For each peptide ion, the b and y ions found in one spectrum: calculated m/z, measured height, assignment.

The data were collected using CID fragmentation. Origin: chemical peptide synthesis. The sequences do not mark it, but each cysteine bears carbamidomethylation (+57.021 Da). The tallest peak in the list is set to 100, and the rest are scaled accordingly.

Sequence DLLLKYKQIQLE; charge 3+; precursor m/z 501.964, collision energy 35
148.060(1.9) y1
229.118(10.6) b2
261.145(5.7) y2
292.194(0.1) b5++
342.202(5.2) b3
379.724(0.1) y6++
389.203(1.3) y3
437.773(0.6) b7++
455.286(2.1) b4
461.256(0.2) y7++
525.303(1.4) y8++
558.345(3.4) b9++
581.845(26.5) y9++
622.374(11.3) b10++
630.346(2.5) y5
638.387(100.0) y10++
678.916(20.0) b11++
694.929(0.1) y11++
746.445(0.4) b6
758.441(0.1) y6
874.540(0.2) b7
921.504(0.1) y7
1002.598(0.1) b8
1049.599(0.1) y8
1115.682(0.1) b9

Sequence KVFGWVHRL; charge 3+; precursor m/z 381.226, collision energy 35
132.102(2.9) y1
188.123(0.1) b3++
213.135(27.9) y3++
228.171(2.6) b2
262.669(19.1) y4++
288.203(10.7) y2
309.674(7.6) b5++
355.708(6.6) y5++
359.208(3.2) b6++
384.219(2.4) y6++
425.262(96.8) y3
427.737(3.8) b7++
432.261(2.9) b4
457.753(79.1) y7++
505.788(5.6) b8++
507.288(100.0) y8++
524.330(21.9) y4
618.340(25.0) b5
710.410(1.7) y5
717.408(2.9) b6
767.431(8.2) y6
914.500(0.2) y7

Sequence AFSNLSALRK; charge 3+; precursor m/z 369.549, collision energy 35
147.113(0.2) y1
208.653(0.1) y3++
219.113(9.3) b2
244.171(0.2) y4++
287.687(0.6) y5++
303.214(0.1) y2
306.145(0.3) b3
344.229(0.2) y6++
401.251(0.9) y7++
416.298(0.2) y3
420.188(0.1) b4
444.767(100.0) y8++
487.335(0.3) y4
533.272(0.1) b5
574.367(0.2) y5
620.304(0.1) b6
687.451(0.1) y6